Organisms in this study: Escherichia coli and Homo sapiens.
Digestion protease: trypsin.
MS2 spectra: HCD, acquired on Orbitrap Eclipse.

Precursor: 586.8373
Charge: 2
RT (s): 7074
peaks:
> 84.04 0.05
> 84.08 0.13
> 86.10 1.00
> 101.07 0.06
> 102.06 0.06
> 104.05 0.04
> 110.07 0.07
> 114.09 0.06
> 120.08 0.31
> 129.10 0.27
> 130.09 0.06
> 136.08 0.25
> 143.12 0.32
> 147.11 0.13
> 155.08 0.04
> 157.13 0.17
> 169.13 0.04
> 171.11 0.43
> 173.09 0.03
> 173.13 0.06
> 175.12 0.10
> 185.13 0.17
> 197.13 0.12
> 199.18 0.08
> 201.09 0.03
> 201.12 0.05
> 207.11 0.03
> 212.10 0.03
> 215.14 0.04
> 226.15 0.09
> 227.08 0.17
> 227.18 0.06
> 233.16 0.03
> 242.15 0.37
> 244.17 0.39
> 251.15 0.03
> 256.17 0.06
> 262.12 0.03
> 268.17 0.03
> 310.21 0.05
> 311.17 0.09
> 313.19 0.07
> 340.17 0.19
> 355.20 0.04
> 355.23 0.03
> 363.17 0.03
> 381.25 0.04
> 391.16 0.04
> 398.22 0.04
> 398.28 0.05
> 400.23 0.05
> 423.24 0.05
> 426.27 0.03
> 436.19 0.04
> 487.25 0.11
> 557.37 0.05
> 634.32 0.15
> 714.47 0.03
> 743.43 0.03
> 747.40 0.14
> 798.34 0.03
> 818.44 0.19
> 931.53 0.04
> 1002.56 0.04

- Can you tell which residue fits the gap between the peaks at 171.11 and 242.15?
  The gap comes to 71.04. The residue that fits is alanine (A), residue mass 71.04.

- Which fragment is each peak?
  147.11 y1, 244.17 y2, 487.25 y5, 634.32 y6, 747.40 y7, 818.44 y8, 931.53 y9, 1002.56 y10, 171.11 b2, 242.15 b3, 355.23 b4, 426.27 b5, 129.10 y1-H2O, 130.09 y1-NH3, 226.15 y2-H2O, 355.20 y3-H2O, 143.12 a2, 398.28 a5, 157.13 internal-LA-CO, 185.13 internal-LA, 256.17 internal-ALA, 262.12 internal-FGG, 391.16 internal-FGGE, 84.04 Imm-E-H2O, 84.08 Imm-K-NH3, 86.10 Imm-L/I, 102.06 Imm-E, 120.08 Imm-F

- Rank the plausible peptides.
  {"GLALALFGGEPK": 0.99}

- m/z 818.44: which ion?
  What appears at m/z 818.44 is y8, namely the last 8 residues (ALFGGEPK), charge 1+.